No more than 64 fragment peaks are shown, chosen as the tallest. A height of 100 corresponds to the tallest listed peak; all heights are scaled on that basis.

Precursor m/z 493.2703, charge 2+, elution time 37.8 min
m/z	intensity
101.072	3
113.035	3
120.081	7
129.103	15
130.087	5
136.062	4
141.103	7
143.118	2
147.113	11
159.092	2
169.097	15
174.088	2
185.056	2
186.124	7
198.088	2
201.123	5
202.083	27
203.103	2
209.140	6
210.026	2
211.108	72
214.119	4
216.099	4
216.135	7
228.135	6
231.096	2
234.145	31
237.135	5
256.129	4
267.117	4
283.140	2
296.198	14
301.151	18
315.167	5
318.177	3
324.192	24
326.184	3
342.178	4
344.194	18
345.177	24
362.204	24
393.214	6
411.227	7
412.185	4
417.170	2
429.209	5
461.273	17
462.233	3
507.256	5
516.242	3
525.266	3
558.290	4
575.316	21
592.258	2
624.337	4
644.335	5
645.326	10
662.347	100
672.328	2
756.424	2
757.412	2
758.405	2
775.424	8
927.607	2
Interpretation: LD(-h2o)LSNVQSK
ID confidence: 85%
Mods: dehydration on D2
Chemical formula: C42H72N12O15
Calculated mass: 984.5240 Da
Explained intensity: 84%
Bond coverage: 7 of 8
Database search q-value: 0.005
Observed mass: 984.526 Da
Residues whose order the peaks leave open: L1-D2
Peaks accounted for:
101.072	Imm-Q
129.103	y1-H2O
130.087	y1-NH3
147.113	y1
174.088	int. SN-CO
186.124	int. NV-CO
198.088	int. QS-H2O
201.123	int. LS
202.083	int. SN
211.108	b2
214.119	int. NV
216.099	int. QS
216.135	y2-H2O
228.135	int. VQ
234.145	y2
283.140	int. SNV-H2O
296.198	a3
301.151	int. SNV
315.167	int. LSN
324.192	b3
342.178	int. NVQ
344.194	y3-H2O
345.177	y3-NH3
362.204	y3
393.214	b4-H2O
411.227	b4
412.185	int. D(-h2o)LSN
429.209	int. SNVQ
461.273	y4
507.256	b5-H2O
525.266	b5
558.290	y5-NH3
575.316	y5
624.337	b6
644.335	y6-H2O
645.326	y6-NH3
662.347	y6
758.405	y7-NH3

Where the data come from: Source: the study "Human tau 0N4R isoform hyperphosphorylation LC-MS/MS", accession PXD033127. The origin of the sample is Homo sapiens. Conditions of this sample: material: recombinant tau 0N4R protein; genotype: wild type tau; treatment: PKA then GSK-3beta phosphorylation. Digestion protease: trypsin. Measured on Q Exactive.